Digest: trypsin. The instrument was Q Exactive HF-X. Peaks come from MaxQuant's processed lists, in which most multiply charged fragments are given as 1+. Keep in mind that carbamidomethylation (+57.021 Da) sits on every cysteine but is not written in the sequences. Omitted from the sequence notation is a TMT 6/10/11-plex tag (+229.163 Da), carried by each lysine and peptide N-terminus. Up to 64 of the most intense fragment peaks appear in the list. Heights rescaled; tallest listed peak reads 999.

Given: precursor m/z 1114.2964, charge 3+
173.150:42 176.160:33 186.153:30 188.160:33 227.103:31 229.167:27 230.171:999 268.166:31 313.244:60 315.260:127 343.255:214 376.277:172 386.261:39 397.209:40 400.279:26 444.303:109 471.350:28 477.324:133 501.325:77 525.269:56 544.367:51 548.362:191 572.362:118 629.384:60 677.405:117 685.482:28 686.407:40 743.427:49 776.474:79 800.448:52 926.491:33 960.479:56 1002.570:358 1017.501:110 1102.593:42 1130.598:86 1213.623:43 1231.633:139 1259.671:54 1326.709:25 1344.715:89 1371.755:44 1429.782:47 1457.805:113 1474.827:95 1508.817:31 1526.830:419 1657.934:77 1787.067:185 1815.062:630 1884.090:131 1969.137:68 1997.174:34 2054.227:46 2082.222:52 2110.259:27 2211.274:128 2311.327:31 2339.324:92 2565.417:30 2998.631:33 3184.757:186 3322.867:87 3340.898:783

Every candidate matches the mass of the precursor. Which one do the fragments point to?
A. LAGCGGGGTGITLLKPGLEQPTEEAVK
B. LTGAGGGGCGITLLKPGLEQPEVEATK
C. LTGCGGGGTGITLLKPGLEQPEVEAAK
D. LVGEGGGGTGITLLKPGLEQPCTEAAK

Candidate B. The b and y ions that match come to 21 for A, 32 for B, 5 for C and 3 for D.

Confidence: almost certain
Labelled peaks:
| m/z | ion |
|---|---|
| 376.277 | y1 |
| 477.324 | y2 |
| 548.362 | y3 |
| 677.405 | y4 |
| 776.474 | y5 |
| 1002.570 | y7 |
| 1259.671 | y9 |
| 1429.782 | y11 |
| 1526.830 | y12 |
| 1884.090 | y13 |
| 1997.174 | y14 |
| 2110.259 | y15 |
| 2998.631 | y26 |
| 343.255 | b1 |
| 444.303 | b2 |
| 501.325 | b3 |
| 572.362 | b4 |
| 629.384 | b5 |
| 686.407 | b6 |
| 743.427 | b7 |
| 800.448 | b8 |
| 960.479 | b9 |
| 1017.501 | b10 |
| 1231.633 | b12 |
| 1344.715 | b13 |
| 1457.805 | b14 |
| 1815.062 | b15 |
| 1969.137 | b17 |
| 2082.222 | b18 |
| 2211.274 | b19 |
| 2339.324 | b20 |
| 2565.417 | b22 |
| 1508.817 | y12-18 |
| 1213.623 | b12-18 |
| 1326.709 | b13-18 |
| 315.260 | a1 |
| 544.367 | a4 |
| 1787.067 | a15 |
| 2054.227 | a18 |
| 2311.327 | a20 |
| 3340.898 | prec |
| 227.103 | internal-PE |
| 268.166 | internal-PGL |
| 397.209 | internal-PGLE |
| 471.350 | internal-LK |
| 525.269 | internal-PGLEQ |
| 685.482 | internal-TLLK |
| 230.171 | whole tag |